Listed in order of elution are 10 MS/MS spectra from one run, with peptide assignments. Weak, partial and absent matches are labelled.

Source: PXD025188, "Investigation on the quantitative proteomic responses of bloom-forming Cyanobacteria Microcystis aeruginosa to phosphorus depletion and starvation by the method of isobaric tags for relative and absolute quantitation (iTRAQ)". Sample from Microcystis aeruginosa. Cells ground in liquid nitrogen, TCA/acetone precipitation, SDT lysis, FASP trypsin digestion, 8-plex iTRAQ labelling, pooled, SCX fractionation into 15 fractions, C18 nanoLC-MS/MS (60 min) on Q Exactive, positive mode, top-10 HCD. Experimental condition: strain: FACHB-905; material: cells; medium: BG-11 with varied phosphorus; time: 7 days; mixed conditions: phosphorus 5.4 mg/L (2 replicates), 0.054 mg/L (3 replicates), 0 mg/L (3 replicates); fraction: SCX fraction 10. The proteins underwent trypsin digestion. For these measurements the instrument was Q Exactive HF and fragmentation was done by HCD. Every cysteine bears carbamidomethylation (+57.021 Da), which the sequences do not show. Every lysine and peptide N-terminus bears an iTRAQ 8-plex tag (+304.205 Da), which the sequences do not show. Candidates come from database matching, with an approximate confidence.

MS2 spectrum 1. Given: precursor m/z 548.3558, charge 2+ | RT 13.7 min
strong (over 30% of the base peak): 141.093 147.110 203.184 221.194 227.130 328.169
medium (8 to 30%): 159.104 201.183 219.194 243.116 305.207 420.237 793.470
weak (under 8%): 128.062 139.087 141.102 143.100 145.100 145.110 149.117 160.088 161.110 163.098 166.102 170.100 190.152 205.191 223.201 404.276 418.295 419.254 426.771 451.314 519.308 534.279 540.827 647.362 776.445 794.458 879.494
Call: no confident match
Precursor neutral mass: 1094.697 Da

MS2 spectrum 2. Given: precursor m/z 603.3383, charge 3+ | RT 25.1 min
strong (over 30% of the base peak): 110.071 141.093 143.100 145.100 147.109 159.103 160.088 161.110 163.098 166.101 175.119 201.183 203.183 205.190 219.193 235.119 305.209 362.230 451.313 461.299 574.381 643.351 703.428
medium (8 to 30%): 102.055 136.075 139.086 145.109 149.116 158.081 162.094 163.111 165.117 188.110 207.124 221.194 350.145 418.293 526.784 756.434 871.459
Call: unassigned
Precursor neutral mass: 1806.993 Da

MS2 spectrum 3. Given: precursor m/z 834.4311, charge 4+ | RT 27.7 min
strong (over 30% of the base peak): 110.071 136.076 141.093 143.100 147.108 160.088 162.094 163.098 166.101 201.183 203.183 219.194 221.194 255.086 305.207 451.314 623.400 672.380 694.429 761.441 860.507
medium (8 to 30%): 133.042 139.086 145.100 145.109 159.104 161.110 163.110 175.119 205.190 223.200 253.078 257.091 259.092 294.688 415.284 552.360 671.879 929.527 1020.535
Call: QAGSIVCISSISGDRGNAGQTNYAATK
Certainty: 0.90
Monoisotopic mass: 3333.7197 Da
Intensity explained: 22%
Backbone bonds with an ion: 7 of 26
Protein's organism: Microcystis aeruginosa
Precursor neutral mass: 3333.695 Da
Annotated peaks: 451.314 is y1 +K, 552.360 is y2 +T, 623.400 is y3 +A, 694.429 is y4 +A, 761.441 is b5, 860.507 is b6 +V, 1020.535 is b7 +C, 133.042 is immonium C(cam), 136.076 is immonium Y

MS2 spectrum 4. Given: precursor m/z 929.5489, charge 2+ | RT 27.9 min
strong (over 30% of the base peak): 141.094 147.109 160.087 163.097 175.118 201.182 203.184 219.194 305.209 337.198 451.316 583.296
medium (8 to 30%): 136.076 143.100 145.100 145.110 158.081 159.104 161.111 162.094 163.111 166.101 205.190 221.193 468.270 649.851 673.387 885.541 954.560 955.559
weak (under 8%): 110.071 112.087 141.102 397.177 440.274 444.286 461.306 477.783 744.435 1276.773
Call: no confident match
Precursor neutral mass: 1857.083 Da

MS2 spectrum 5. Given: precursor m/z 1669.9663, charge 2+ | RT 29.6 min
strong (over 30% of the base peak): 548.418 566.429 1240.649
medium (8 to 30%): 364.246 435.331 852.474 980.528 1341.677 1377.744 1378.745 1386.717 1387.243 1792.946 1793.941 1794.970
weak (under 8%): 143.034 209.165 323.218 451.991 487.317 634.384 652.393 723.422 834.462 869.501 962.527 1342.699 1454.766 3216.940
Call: none found
Precursor neutral mass: 3337.918 Da

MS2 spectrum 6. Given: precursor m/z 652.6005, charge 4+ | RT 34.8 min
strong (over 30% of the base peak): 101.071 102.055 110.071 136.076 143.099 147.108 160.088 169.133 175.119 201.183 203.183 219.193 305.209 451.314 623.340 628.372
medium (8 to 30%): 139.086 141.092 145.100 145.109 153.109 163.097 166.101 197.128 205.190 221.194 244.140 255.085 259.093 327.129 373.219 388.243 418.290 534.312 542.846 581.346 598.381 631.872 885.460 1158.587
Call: unidentified
Precursor neutral mass: 2606.373 Da

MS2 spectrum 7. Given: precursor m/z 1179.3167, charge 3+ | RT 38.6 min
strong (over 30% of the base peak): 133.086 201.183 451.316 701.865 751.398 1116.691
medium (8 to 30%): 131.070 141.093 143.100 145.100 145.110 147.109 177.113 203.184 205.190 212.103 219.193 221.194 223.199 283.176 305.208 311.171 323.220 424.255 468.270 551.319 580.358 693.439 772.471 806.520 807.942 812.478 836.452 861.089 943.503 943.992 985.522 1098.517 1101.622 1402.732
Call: none found
Precursor neutral mass: 3534.928 Da

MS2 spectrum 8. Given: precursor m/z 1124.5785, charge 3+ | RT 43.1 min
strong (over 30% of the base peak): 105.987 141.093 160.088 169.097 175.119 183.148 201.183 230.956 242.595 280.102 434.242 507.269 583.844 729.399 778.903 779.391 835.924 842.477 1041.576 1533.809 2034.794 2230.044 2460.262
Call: unassigned
Precursor neutral mass: 3370.714 Da

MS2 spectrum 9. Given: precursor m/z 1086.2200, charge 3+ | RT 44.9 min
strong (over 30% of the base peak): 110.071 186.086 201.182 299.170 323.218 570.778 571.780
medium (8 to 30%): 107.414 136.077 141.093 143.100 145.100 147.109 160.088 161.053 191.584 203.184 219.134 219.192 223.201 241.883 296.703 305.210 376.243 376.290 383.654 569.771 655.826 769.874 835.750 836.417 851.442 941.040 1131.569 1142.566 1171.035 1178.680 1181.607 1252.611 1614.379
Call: unidentified
Precursor neutral mass: 3255.638 Da

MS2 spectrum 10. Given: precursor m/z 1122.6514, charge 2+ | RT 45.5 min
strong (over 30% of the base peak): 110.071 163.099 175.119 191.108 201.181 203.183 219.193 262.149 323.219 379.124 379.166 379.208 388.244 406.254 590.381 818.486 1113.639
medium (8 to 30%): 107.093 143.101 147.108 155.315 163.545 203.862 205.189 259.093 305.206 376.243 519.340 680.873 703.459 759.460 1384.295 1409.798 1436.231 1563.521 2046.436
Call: TIALDQLLTPDIFRPAR
Certainty: 0.90
Monoisotopic mass: 2243.2945 Da
Intensity explained: 28%
Backbone bonds with an ion: 7 of 16
Protein's organism: Microcystis aeruginosa
Precursor neutral mass: 2243.288 Da
Annotated peaks: 175.119 is y1 +R, 759.460 is y6, 406.254 is b1 +T, 519.340 is b2 +I, 590.381 is b3 +A, 703.459 is b4 +L, 818.486 is b5 +D, 1409.798 is y12-NH3, 1113.639 is parent-H2O 2+